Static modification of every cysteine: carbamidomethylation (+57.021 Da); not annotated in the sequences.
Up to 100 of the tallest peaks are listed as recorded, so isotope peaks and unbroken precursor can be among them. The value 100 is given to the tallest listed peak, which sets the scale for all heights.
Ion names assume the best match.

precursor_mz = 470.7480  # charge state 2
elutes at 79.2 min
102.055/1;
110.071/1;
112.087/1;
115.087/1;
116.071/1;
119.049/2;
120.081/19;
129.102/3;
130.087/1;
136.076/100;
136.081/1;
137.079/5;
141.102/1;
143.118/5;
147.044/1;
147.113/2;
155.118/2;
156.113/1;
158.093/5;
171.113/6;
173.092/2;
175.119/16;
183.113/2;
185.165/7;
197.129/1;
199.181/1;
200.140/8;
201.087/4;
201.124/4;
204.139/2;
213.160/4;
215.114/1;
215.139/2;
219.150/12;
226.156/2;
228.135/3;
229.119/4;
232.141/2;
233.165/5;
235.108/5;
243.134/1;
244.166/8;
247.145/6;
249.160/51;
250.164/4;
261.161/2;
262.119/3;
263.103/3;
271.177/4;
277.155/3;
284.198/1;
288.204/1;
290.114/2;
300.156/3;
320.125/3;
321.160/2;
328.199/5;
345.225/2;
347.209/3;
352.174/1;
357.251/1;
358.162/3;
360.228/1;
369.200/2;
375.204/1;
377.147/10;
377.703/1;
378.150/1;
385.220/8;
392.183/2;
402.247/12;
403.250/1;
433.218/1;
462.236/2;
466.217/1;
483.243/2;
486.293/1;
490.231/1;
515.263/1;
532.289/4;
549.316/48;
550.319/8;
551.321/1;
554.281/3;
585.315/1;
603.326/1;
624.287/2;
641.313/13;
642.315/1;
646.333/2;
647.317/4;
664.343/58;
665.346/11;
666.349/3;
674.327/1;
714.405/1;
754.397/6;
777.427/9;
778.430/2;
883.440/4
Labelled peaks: 175.119 y1, 288.204 y2, 345.225 y3, 402.247 y4, 549.316 y5, 664.343 y6, 777.427 y7, 277.155 b2, 392.183 b3, 158.093 y1-NH3, 271.177 y2-NH3, 328.199 y3-NH3, 385.220 y4-NH3, 532.289 y5-NH3, 646.333 y6-H2O, 647.317 y6-NH3, 249.160 a2, 462.236 prec-NH3^2+, 143.118 int(GI-CO), 171.113 int(GI), 201.124 int(ID-CO), 228.135 int(GGI), 229.119 int(ID), 235.108 int(DF-CO), 262.119 int(FGG), 263.103 int(DF), 320.125 int(DFG), 375.204 int(FGGI), 377.147 int(DFGG), 112.087 Imm-R-NH3, 120.081 Imm-F, 136.076 Imm-Y, 137.079 Imm-Y isotope, 250.164 a2 isotope, 378.150 int(DFGG) isotope, 403.250 y4 isotope, 550.319 y5 isotope, 551.321 y5 2nd isotope, 665.346 y6 isotope, 666.349 y6 2nd isotope, 778.430 y7 isotope
Hits:
* YIDFGGIR (very high)
Chemical formula: C44H65N11O12 | Share of listed intensity explained: 74% | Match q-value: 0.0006 | Protein match: Xaa-Pro aminopeptidase (pepP, D5REJ1) | Species: Fusobacterium nucleatum | Observed mass: 939.481 Da | Order taken from the database: none

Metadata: Sample: Fusobacterium nucleatum subsp. nucleatum ATCC 23726. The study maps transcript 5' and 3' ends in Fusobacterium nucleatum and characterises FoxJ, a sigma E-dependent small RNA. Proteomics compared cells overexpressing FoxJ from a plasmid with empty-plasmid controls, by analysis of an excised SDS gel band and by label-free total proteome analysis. Conditions of this sample: strain: ATCC 23726; material: cells; genome: NZ_CP028109.1. Digest: trypsin. For these measurements the instrument was Orbitrap Fusion and fragmentation was done by HCD.